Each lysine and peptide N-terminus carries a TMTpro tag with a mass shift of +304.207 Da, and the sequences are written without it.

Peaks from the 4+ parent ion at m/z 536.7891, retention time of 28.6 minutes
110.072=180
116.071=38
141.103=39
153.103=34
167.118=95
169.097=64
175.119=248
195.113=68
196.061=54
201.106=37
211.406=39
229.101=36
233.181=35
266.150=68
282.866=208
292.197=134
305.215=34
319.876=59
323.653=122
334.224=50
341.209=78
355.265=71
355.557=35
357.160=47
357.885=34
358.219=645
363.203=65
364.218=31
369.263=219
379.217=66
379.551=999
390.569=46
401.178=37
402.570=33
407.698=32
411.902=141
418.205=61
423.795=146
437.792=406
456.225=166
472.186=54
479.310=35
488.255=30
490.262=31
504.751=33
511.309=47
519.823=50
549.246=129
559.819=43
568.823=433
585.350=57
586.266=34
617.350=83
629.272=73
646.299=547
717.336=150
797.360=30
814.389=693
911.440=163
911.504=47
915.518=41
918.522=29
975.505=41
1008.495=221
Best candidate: KHM(+15.99)DPPPAPMQDR
Probability correct: 0.99
Runners-up: none in contention
Mods: oxidation on M3 | Elemental formula: C80[13C]14H152N22[15N]4O26S2 | Calculated mass: 2143.1164 Da | Precursor mass error: +5.1 ppm | Cleavages seen: 11 of 12 | Source protein: Microtubule-associated protein 1B (Map1b, P14873) | Protein's organism: Mus musculus | Neutral mass: 2143.127 Da | Specificity: one end was not made by the enzyme
Assignments:
imm H 110.072
int PA-28 141.103
int PP-28 167.118
int PA 169.097
y_1 175.119
int PP 195.113
int PM-28 201.106
int PM 229.101
int PPA 266.150
b_2(3+) 292.197
intact tag 305.215
y_5(2+) 323.653
b_3(3+) 341.209
int PMQ 357.160
int PPPA 363.203
b_1(2+) 369.263
b_4(3+) 379.551
y_3-17 401.178
y_7(2+) 407.698
b_5(3+) 411.902
y_3 418.205
b_2(2+) 437.792
y_8(2+) 456.225
int PMQD 472.186
y_9(2+) 504.751
b_3(2+) 511.309
y_4 549.246
b_4-18(2+) 559.819
b_4(2+) 568.823
b_5(2+) 617.350
y_5-17 629.272
y_5 646.299
y_6 717.336
y_7-17 797.360
y_7 814.389
y_8 911.440
y_9 1008.495

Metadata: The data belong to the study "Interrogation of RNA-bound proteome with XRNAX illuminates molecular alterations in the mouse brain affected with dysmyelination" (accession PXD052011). The material is from Mus musculus. Proteolytic enzyme: trypsin. Which instrument and fragmentation? Q Exactive HF-X and HCD.